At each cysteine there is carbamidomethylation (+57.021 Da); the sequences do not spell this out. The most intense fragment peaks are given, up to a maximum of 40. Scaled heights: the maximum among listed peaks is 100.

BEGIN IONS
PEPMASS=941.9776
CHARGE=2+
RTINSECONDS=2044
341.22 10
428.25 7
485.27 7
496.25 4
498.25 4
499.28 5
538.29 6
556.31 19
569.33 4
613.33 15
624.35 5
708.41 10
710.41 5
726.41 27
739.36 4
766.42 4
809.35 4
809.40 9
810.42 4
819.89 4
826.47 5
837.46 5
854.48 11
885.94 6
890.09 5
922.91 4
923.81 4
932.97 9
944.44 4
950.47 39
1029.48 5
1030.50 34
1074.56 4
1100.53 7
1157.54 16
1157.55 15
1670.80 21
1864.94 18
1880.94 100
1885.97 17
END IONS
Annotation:
726.41: b(8)
1670.80: y(17)
556.31: b(6)
613.33: b(7)
1157.55: y(11)
854.48: b(10)
341.22: b(3)
708.41: b(8)-18
932.97: prec-18^2
809.40: y(7)
1100.53: y(10)
485.27: b(5)
428.25: b(4)
538.29: b(6)-18
837.46: b(10)-17
1029.48: y(9)
766.42: b(9)-17
1074.56: b(12)
Rank 1: IVQSGAGLGAGYADDVYVK (0.99)
Theoretical neutral mass: 1881.9472 Da
Error: -3.5 ppm
Matched intensity: 39%
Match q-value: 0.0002
Protein match: Alanine dehydrogenase (CCNA_03689, A0A0H3CC84)
Location: 34-52
Protein's organism: Caulobacter vibrioides
Cleavage: one end was not made by the enzyme
Residues the ladder does not order: I1-V2, G11-Y12, A13-K19

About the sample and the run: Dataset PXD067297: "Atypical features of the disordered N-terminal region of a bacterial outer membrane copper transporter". Species: Caulobacter vibrioides NA1000. Sample details: strain: NA1000; medium: PYE. Proteolytic enzyme: trypsin. Source instrument: timsTOF Pro.